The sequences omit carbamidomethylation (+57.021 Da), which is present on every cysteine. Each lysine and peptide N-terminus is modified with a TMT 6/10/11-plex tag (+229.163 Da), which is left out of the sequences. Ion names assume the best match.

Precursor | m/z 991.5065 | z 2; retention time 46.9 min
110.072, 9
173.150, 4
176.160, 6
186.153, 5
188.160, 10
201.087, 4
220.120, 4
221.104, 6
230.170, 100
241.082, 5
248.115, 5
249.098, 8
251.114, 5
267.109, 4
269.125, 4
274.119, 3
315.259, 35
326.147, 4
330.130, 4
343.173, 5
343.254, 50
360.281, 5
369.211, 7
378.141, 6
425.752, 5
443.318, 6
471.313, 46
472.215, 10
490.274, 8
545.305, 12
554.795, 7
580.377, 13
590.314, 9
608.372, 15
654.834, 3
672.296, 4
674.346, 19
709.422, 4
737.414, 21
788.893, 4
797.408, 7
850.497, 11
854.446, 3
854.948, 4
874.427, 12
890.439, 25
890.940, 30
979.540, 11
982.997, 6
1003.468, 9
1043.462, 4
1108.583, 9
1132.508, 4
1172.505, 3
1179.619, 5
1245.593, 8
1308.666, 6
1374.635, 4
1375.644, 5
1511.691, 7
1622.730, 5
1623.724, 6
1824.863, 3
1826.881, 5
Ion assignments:
| m/z | ion |
|---|---|
| 545.305 | y5 |
| 674.346 | y6 +E |
| 874.427 | y8 +AE |
| 1003.468 | y9 +E |
| 1132.508 | y10 +E |
| 1245.593 | y11 +L |
| 1374.635 | y12 +E |
| 1511.691 | y13 +H |
| 343.254 | b1 +I |
| 471.313 | b2 +Q |
| 608.372 | b3 +H |
| 737.414 | b4 +E |
| 850.497 | b5 +L |
| 979.540 | b6 +E |
| 1108.583 | b7 +E |
| 554.795 | b7++ |
| 1179.619 | b8 +A |
| 590.314 | b8++ |
| 1308.666 | b9 +E |
| 654.834 | b9++ |
| 797.408 | b11++ +ER |
| 890.439 | b13++ +AD |
| 1622.730 | y14-NH3 |
| 788.893 | b11-NH3++ |
| 315.259 | a1 |
| 443.318 | a2 |
| 580.377 | a3 |
| 709.422 | a4 |
| 982.997 | precursor-NH3++ |
| 201.087 | internal EA |
| 249.098 | internal HE-H2O |
| 267.109 | internal HE |
| 330.130 | internal EEA |
| 343.173 | internal RAD |
| 472.215 | internal ERAD |
| 110.072 | imm(H) |
| 230.170 | tag ion |
| 890.940 | b13++ M+1 |
| 1375.644 | y12 M+1 |
| 1623.724 | y14-NH3 M+1 |
Assignment: IQHELEEAEERADIA
Probability correct: 50%
Also possible: LQHELEEAEERADIA, probability 50%
The I/L forms fit the peaks equally well.

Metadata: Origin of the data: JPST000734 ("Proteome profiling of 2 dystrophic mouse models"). Derived from Mus musculus. Conditions of this sample: strain: C57BL/6 background; material: tibialis anterior muscle; health: mixed: healthy and Duchenne muscular dystrophy models; time: 16 weeks of age; multiplexed genotypes: wild type, mdx, mdx52 (3 mice each); fraction: IEF fraction 28. The peptides come from proteins digested with trypsin. The instrument was Q Exactive, and the fragmentation method was HCD.